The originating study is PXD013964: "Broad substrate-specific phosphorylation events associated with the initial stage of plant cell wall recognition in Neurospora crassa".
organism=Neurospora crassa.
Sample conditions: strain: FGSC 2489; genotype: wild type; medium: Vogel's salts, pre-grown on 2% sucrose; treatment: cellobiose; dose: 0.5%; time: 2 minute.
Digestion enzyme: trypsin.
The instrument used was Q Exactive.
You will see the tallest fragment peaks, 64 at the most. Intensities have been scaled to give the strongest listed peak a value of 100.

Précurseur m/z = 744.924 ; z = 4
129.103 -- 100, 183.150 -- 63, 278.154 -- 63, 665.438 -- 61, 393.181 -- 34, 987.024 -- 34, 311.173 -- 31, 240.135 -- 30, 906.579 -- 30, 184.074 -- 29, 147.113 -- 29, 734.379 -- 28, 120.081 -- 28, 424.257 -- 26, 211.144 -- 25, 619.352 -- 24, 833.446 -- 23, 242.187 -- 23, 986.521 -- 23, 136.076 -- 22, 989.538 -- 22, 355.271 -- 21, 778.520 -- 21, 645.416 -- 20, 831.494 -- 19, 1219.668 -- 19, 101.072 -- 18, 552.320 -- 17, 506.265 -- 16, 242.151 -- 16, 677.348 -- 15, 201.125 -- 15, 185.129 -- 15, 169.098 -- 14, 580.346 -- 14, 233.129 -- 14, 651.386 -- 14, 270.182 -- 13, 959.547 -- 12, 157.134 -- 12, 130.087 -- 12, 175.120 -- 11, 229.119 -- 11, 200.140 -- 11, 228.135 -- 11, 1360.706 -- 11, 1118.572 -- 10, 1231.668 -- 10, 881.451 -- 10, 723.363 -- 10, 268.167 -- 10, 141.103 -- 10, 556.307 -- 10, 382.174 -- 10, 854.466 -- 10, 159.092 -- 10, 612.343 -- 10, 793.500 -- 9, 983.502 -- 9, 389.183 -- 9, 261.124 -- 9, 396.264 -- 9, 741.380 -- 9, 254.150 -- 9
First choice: LKIPAAAIQVPIGSEKELEGVVDLIDMK, probability 99%
Mods: none | Theoretical neutral mass: 2975.6617 Da | Cleavages seen: 18 of 27 | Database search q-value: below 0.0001 | Species: Neurospora crassa | Order not fixed by the main ion series: L1-K2, P4-A7, P11-I12, G13-K16, G20-V21
Labelled peaks: 101.072 [imm Q]; 129.103 [y1-H2O]; 130.087 [y1-NH3]; 147.113 [y1]; 240.135 [int PAA]; 242.187 [b2]; 261.124 [y2-NH3]; 268.167 [int PIG]; 278.154 [y2]; 311.173 [int PAAA]; 355.271 [b3]; 393.181 [y3]; 424.257 [int PAAAI]; 506.265 [y4]; 619.352 [y5]; 665.438 [b7]; 734.379 [y6]; 778.520 [b8]; 833.446 [y7]; 881.451 [y16++]; 906.579 [b9]; 986.521 [y18++]; 987.024 [y18++ isotope]; 989.538 [y9]; 1118.572 [y10]; 1231.668 [y11]; 1360.706 [y12]